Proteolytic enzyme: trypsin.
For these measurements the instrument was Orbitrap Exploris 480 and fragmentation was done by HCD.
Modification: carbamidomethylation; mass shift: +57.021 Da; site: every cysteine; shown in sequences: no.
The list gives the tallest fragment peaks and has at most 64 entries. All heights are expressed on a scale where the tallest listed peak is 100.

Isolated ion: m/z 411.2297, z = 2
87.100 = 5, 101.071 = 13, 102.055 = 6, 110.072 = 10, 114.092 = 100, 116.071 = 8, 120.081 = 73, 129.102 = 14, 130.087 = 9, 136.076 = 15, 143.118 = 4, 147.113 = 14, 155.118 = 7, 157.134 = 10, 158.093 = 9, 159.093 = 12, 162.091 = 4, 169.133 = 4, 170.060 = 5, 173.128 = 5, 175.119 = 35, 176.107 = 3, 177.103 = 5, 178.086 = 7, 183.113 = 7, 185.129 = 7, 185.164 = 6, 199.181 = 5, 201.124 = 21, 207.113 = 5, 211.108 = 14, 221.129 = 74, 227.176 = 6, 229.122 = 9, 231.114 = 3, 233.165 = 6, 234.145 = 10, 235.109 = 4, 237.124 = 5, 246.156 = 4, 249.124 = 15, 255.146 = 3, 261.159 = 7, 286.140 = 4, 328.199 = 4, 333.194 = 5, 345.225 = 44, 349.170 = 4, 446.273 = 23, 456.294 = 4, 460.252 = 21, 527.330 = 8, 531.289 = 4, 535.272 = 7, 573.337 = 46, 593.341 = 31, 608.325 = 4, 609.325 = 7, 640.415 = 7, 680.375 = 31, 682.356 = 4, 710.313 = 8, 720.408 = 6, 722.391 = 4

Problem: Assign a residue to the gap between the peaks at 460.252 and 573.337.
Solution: Observed difference: 113.085. Matching residue: leucine or isoleucine (L/I). Residue mass: 113.084.

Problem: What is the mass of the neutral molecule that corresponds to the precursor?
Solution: Neutral mass = 2 × (m/z − 1.00728) = 820.445 Da.

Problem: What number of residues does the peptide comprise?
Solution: The peptide is 7 residues long.

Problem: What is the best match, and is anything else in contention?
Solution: TFLDGLR
Match confidence: very strong, 99%
Also possible: none in contention

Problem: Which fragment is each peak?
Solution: 120.081 Imm-F | 158.093 y1-NH3 | 175.119 y1 | 221.129 a2 | 231.114 b2-H2O | 249.124 b2 | 286.140 int LDG | 328.199 y3-NH3 | 345.225 y3 | 460.252 y4 | 573.337 y5 | 720.408 y6

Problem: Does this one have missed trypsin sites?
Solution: No.

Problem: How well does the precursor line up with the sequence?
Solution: The calculated value is m/z 411.2294, and the resulting error is +0.7 ppm.